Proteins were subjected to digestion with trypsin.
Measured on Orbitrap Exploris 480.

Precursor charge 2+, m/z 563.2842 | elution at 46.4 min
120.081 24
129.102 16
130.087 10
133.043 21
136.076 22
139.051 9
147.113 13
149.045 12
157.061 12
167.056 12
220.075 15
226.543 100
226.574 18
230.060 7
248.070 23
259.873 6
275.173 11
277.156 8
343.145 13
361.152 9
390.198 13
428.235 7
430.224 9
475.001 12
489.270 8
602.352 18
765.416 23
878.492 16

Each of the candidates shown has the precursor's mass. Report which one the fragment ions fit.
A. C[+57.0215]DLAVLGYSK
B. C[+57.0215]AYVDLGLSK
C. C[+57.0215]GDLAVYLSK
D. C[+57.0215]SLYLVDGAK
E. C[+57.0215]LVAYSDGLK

Answer: D
Matches (b and y ions) = 1 for A, 1 for B, 1 for C, 9 for D and 1 for E.

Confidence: confident, 99%
Explained peaks:
mz,ion
147.113,y1
275.173,y3
390.198,y4
489.270,y5
602.352,y6
765.416,y7
878.492,y8
248.070,b2
361.152,b3
129.102,y1-H2O
130.087,y1-NH3
230.060,b2-H2O
343.145,b3-H2O
133.043,a1
220.075,a2
277.156,internal LY
136.076,immonium Y